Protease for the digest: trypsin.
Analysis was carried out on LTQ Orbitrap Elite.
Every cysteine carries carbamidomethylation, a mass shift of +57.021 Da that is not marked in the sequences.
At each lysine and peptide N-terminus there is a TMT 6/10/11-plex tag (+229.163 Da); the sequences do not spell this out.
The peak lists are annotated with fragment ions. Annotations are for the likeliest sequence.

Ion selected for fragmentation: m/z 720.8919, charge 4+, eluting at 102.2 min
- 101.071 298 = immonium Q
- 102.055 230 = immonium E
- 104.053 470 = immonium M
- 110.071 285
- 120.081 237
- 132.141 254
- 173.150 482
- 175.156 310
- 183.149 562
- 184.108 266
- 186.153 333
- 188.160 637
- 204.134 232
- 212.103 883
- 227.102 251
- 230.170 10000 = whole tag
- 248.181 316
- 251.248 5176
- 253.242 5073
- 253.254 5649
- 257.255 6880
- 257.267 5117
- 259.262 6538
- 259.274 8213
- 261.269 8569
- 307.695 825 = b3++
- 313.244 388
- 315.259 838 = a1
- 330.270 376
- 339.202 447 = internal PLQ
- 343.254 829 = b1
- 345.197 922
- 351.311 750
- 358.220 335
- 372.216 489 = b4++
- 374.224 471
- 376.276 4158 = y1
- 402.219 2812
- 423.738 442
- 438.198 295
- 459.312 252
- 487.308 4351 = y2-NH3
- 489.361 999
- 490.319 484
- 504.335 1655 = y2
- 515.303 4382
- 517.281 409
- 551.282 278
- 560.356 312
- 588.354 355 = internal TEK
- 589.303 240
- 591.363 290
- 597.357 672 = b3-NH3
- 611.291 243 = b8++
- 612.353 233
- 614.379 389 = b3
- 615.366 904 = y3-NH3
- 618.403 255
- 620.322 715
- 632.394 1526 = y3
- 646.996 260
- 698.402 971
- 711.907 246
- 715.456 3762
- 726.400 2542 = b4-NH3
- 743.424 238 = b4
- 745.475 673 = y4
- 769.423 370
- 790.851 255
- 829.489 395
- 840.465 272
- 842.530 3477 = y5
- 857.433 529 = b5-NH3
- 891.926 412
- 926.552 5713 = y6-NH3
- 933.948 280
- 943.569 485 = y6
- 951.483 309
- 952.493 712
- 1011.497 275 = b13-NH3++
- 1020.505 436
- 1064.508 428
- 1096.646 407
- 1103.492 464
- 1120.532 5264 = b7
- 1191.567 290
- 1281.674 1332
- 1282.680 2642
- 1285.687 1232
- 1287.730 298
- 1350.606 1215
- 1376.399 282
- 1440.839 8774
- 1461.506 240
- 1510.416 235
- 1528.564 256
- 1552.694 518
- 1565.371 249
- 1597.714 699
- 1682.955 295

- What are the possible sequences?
  IRDEMMDTETEKTPLQQK
ID confidence: 99%
Other contenders: none
Probably co-isolated: DGIPNPEIK (2+), giving 402.219 (b2), 489.361 (y2), 515.303 (b3), 612.353 (b4), 618.403 (y3), 715.456 (y4), 952.493 (b7)